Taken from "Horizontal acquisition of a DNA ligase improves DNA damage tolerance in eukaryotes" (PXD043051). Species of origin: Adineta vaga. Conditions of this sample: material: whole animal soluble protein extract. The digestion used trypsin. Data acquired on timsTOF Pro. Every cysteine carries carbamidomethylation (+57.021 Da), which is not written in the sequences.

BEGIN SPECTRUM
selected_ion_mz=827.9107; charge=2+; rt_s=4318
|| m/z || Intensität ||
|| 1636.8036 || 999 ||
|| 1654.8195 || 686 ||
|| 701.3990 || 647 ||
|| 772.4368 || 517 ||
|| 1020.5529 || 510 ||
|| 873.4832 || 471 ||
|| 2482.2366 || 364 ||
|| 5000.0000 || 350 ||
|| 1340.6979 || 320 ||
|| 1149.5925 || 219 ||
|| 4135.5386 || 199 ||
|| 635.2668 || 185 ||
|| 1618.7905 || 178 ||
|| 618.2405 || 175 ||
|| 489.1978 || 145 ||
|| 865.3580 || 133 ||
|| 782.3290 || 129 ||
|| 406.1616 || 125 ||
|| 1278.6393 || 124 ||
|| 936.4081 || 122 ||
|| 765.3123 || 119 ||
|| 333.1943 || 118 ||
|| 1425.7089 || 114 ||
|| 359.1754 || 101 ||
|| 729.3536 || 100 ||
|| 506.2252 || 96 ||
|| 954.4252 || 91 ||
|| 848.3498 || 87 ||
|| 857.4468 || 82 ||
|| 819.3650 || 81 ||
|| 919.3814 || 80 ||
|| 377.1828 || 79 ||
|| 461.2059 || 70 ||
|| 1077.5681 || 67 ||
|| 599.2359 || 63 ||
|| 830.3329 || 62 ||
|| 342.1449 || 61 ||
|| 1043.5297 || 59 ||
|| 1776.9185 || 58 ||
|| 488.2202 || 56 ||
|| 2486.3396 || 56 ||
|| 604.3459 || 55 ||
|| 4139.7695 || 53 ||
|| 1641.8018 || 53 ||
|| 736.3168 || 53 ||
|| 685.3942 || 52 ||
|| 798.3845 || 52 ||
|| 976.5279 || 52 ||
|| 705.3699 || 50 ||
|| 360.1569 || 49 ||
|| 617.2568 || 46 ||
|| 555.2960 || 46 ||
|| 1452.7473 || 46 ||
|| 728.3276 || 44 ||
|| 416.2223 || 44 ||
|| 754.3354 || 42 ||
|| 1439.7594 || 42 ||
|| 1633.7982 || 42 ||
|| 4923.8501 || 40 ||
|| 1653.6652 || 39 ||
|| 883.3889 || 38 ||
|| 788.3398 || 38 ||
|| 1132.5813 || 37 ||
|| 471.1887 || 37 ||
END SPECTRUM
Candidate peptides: {"QTFEEFTAPTGIWK": "99%"}
PTMs: none
Molecular formula: C78H111N17O23
Theoretical neutral mass: 1653.8039 Da
Precursor mass error: +1.8 ppm
Cleavages seen: 9 of 13
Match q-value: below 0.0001
Precursor neutral mass: 1653.807 Da
Order not shown by the fragments: Q1-T2, T10-I12, W13-K14
Fragment matches:
| m/z | ion |
|---|---|
| 333.1943 | y2 |
| 604.3459 | y5 |
| 701.3990 | y6 |
| 772.4368 | y7 |
| 873.4832 | y8 |
| 1020.5529 | y9 |
| 1149.5925 | y10 |
| 1278.6393 | y11 |
| 1425.7089 | y12 |
| 377.1828 | b3 |
| 506.2252 | b4 |
| 635.2668 | b5 |
| 782.3290 | b6 |
| 883.3889 | b7 |
| 954.4252 | b8 |
| 359.1754 | b3-H2O |
| 360.1569 | b3-NH3 |
| 489.1978 | b4-NH3 |
| 617.2568 | b5-H2O |
| 618.2405 | b5-NH3 |
| 765.3123 | b6-NH3 |
| 936.4081 | b8-H2O |
| 1654.8195 | p |
| 406.1616 | int FEE |
| 555.2960 | int PTGIW |